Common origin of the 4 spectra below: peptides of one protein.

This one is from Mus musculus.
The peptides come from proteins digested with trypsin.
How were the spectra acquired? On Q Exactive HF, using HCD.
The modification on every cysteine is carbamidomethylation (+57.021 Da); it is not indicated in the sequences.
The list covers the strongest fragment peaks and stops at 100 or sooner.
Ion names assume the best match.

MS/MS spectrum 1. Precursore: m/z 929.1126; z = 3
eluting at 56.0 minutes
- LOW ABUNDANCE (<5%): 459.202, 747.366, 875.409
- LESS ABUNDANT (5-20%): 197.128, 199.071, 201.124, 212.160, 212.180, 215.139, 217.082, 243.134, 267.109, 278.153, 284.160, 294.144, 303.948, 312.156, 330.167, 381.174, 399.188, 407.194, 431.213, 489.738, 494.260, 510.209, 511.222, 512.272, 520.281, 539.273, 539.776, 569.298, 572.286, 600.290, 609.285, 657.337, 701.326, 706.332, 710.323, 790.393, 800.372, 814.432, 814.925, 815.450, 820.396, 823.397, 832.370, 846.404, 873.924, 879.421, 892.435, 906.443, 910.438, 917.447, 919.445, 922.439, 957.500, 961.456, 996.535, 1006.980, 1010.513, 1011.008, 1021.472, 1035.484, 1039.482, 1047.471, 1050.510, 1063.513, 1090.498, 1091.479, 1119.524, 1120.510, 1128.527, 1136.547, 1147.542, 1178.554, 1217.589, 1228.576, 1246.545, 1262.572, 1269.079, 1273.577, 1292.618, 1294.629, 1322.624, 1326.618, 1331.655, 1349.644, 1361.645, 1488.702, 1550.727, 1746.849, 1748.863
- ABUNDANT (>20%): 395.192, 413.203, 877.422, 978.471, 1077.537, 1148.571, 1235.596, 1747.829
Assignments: {"197.128": "internal PV", "199.071": "b2-H2O", "201.124": "internal SI", "215.139": "internal IT", "217.082": "b2", "243.134": "internal LE", "267.109": "internal HE", "278.153": "y2", "284.160": "internal PVS", "312.156": "b3-H2O", "330.167": "b3", "407.194": "y3", "413.203": "b4-H2O", "431.213": "b4", "489.738": "y8++", "510.209": "internal GWHE", "512.272": "b5-H2O", "520.281": "y4", "539.273": "y9++", "539.776": "y9++ iso1", "569.298": "b6-H2O", "657.337": "y5", "710.323": "b13-NH3++", "747.366": "b14++", "820.396": "y6", "873.924": "y17++", "877.422": "y7", "892.435": "b8-H2O", "910.438": "b8", "961.456": "y8-NH3", "978.471": "y8", "1006.980": "y19++", "1021.472": "b9-H2O", "1039.482": "b9", "1077.537": "y9", "1119.524": "y21-H2O++", "1128.527": "y21++", "1136.547": "b10", "1148.571": "y10", "1217.589": "b11-H2O", "1228.576": "y23++", "1235.596": "b11", "1292.618": "y12", "1322.624": "b12", "1331.655": "y13-H2O", "1349.644": "y13", "1550.727": "b15", "1746.849": "y17"}
Peptide: ESITVGWHEPVSNGGSAVTGYHLEMK
Assignment confidence: secure
Alternatives: none found

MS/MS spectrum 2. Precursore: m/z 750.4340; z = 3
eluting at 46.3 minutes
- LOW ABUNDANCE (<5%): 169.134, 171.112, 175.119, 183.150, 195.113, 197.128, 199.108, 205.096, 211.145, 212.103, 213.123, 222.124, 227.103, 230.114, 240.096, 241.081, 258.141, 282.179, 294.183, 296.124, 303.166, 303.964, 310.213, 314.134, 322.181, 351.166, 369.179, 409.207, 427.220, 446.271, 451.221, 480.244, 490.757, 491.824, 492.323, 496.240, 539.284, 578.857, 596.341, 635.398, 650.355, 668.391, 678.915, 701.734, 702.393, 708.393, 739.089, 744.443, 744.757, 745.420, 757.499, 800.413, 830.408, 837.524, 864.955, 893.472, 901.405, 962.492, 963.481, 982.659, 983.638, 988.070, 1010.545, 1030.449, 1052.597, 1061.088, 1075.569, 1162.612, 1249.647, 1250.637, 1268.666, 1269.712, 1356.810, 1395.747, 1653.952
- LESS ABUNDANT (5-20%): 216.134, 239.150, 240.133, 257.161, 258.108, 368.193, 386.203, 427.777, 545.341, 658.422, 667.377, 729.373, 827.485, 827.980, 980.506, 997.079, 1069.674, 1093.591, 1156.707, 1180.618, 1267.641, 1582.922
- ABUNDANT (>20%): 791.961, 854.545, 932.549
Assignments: {"169.134": "internal PV-CO", "171.112": "internal GL", "175.119": "y1", "183.150": "internal PI-CO", "197.128": "internal PV", "199.108": "internal EP-CO", "211.145": "internal PI", "216.134": "internal SK", "227.103": "internal EP", "230.114": "internal QE-CO", "239.150": "b2-H2O", "240.096": "internal QE-H2O", "240.133": "b2-NH3", "257.161": "b2", "258.108": "internal QE", "282.179": "internal PIA", "296.124": "internal PES-H2O", "303.166": "internal SSK", "310.213": "internal PVI", "314.134": "internal PES", "368.193": "b3-H2O", "369.179": "b3-NH3", "386.203": "b3", "427.220": "internal PESI", "427.777": "y8++", "446.271": "y4", "490.757": "b9++", "491.824": "y9++", "492.323": "y9++ iso1", "545.341": "y5", "578.857": "y11++", "596.341": "b5", "635.398": "y12++", "650.355": "b6-NH3", "658.422": "y6", "667.377": "b6", "678.915": "y13++", "744.757": "prec-NH3+++", "757.499": "y7", "791.961": "y15++", "827.485": "y16++", "827.980": "y16++ iso1", "837.524": "y8-NH3", "854.545": "y8", "893.472": "b8", "932.549": "y18++", "962.492": "b9-H2O", "963.481": "b9-NH3", "980.506": "b9", "988.070": "y19-H2O++", "997.079": "y19++", "1069.674": "y10", "1075.569": "b10-H2O", "1093.591": "b10", "1156.707": "y11", "1162.612": "b11-H2O", "1180.618": "b11", "1249.647": "b12-H2O", "1250.637": "b12-NH3", "1267.641": "b12", "1356.810": "y13", "1395.747": "b13", "1582.922": "y15", "1653.952": "y16"}
Peptide: KQEPIAPESISSKPVIVTGLR
Assignment confidence: secure
Alternatives: none found

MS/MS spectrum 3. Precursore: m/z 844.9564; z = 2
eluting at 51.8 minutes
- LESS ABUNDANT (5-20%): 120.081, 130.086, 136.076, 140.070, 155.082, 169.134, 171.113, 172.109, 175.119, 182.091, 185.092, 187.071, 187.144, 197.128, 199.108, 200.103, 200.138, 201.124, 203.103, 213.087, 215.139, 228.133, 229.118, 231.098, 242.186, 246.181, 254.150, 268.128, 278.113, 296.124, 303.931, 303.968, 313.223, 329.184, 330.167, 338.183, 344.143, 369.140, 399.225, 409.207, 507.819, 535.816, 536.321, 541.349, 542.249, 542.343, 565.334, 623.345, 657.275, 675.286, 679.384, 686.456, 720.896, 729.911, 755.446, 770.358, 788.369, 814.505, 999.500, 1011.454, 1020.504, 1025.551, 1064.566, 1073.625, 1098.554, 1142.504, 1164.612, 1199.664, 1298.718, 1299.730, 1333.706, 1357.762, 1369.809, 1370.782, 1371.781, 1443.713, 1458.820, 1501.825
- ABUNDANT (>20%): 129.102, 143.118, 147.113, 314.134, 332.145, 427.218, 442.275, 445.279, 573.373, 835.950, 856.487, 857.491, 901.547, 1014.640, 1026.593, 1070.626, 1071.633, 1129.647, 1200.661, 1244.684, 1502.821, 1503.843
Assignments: {"129.102": "y1-H2O", "130.086": "y1-NH3", "147.113": "y1", "172.109": "internal AQ-CO", "187.144": "internal TL-CO", "197.128": "internal TL-H2O", "200.103": "internal AQ", "200.138": "internal KA", "201.124": "internal IS", "203.103": "a2", "213.087": "b2-H2O", "215.139": "internal TL", "228.133": "internal QV", "229.118": "internal LD", "231.098": "b2", "242.186": "internal IK", "246.181": "y2", "313.223": "internal IKA", "314.134": "b3-H2O", "329.184": "internal ISQ", "330.167": "internal TLD", "332.145": "b3", "344.143": "internal LDD", "427.218": "b4-H2O", "442.275": "y8-H2O++", "445.279": "y4", "507.819": "y9++", "542.249": "b5-H2O", "565.334": "y10++", "573.373": "y5", "657.275": "b6-H2O", "675.286": "b6", "679.384": "y12++", "686.456": "y6", "720.896": "y13-H2O++", "729.911": "y13++", "770.358": "b7-H2O", "788.369": "b7", "814.505": "y7", "835.950": "prec-H2O++", "901.547": "y8", "1014.640": "y9", "1129.647": "y10", "1244.684": "y11", "1357.762": "y12", "1443.713": "b13", "1458.820": "y13"}
Peptide: ETTLDDISQIKAQVK
Assignment confidence: secure
Alternatives: none found

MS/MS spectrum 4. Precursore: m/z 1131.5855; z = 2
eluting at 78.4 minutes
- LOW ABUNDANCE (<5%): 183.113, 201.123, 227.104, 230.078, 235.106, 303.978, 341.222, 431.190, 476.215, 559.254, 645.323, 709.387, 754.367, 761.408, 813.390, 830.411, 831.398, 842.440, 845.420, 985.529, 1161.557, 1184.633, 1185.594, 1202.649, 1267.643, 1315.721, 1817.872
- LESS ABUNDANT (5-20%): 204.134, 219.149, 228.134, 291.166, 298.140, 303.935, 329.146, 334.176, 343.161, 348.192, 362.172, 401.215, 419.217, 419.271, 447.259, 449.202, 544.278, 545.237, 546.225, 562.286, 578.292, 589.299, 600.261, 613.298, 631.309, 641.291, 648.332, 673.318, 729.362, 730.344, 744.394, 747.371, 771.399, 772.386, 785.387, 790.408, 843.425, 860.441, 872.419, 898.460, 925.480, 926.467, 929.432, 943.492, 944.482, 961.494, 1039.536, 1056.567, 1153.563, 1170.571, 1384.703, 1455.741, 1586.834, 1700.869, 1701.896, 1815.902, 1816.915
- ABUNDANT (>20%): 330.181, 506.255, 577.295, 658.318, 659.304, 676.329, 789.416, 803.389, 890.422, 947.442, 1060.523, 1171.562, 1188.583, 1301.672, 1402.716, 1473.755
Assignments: {"183.113": "b2-H2O", "201.123": "b2", "204.134": "y2", "227.104": "internal PE", "228.134": "internal NI", "230.078": "internal DN", "235.106": "internal SF", "291.166": "y3", "298.140": "internal PEA", "329.146": "internal VDN", "330.181": "b3-H2O", "334.176": "internal SFV", "343.161": "internal DNI", "348.192": "b3", "362.172": "internal FVD", "401.215": "y4-H2O", "447.259": "b4", "449.202": "internal SFVD", "476.215": "internal FVDN", "506.255": "y5", "544.278": "b5-H2O", "562.286": "b5", "577.295": "y6", "600.261": "internal PEASQS", "648.332": "a6", "658.318": "b6-H2O", "659.304": "b6-NH3", "676.329": "b6", "771.399": "b7-H2O", "772.386": "b7-NH3", "785.387": "y8-H2O", "789.416": "b7", "803.389": "y8", "842.440": "b8-H2O", "843.425": "b8-NH3", "860.441": "b8", "872.419": "y9-H2O", "890.422": "y9", "929.432": "y10-H2O", "943.492": "b9-H2O", "944.482": "b9-NH3", "947.442": "y10", "961.494": "b9", "1056.567": "b10-H2O", "1060.523": "y11", "1170.571": "y12-H2O", "1171.562": "y12-NH3", "1184.633": "b11-H2O", "1188.583": "y12", "1202.649": "b11", "1301.672": "y13", "1315.721": "b12", "1384.703": "y14-H2O", "1402.716": "y14", "1455.741": "y15-H2O", "1473.755": "y15", "1586.834": "y16", "1700.869": "y17", "1815.902": "y18", "1816.915": "y18 iso1"}
Peptide: ISFVDNIATLQLGSPEASQSGK
Assignment confidence: secure
Alternatives: none found

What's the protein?
Titin (Ttn, A2ASS6).